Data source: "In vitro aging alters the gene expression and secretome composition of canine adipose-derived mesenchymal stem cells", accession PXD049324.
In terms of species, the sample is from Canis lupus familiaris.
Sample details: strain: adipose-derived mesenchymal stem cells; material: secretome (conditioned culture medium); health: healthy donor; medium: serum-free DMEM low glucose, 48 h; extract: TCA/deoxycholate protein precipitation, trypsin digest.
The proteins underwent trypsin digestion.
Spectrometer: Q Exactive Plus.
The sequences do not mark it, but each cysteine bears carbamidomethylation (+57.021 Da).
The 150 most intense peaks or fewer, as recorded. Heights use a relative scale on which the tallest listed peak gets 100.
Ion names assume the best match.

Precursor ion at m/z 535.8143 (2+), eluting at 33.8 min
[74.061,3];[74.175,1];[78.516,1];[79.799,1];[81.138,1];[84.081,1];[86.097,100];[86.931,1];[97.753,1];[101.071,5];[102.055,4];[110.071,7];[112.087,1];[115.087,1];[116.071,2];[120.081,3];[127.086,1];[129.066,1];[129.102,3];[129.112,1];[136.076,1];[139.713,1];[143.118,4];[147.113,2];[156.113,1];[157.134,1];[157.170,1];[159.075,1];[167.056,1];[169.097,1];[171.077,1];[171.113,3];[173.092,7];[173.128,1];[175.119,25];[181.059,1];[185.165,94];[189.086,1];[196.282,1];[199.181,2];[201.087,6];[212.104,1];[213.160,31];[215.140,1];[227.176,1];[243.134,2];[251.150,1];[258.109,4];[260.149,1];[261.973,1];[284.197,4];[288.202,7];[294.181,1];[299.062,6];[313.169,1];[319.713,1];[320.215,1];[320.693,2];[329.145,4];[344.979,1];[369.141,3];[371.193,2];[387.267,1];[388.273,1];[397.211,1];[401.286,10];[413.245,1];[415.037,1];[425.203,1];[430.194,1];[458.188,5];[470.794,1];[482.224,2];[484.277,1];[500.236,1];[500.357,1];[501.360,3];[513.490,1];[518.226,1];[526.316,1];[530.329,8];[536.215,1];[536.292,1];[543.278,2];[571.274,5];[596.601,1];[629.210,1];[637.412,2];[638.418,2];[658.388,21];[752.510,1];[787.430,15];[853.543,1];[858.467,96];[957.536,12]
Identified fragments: 86.097 -> imm L/I; 858.467 -> y7; 185.165 -> a2; 213.160 -> b2; 175.119 -> y1; 658.388 -> y5; 787.430 -> y6; 957.536 -> y8; 401.286 -> y3; 530.329 -> y4; 288.202 -> y2; 173.092 -> int(AE-CO); 201.087 -> int(AE); 458.188 -> int(AEQE); 101.071 -> imm Q; 102.055 -> imm E; 258.109 -> int(EQ); 143.118 -> int(VA-CO); 284.197 -> b3; 329.145 -> int(AEQ); 171.113 -> int(VA); 320.693 -> y5-H2O++; 243.134 -> int(EL); 371.193 -> int(QEL); 199.181 -> int(LI-CO); 112.087 -> imm R-NH3; 227.176 -> int(LI); 500.236 -> int(EQEL); 484.277 -> int(QELI); 215.140 -> int(EL-CO); 129.112 -> imm R
Rank 1: LVAEQELIR
Estimated confidence: 0.99
Chemical formula: C47H83N13O15
Monoisotopic mass: 1069.6132 Da
Mass error: +0.8 ppm
Explained intensity: 84%
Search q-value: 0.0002
Protein match: Plectin (PLEC, A0A8I3N0L9)
Location: 1788-1796
Measured neutral mass: 1069.614 Da
Stretches of unproven order: none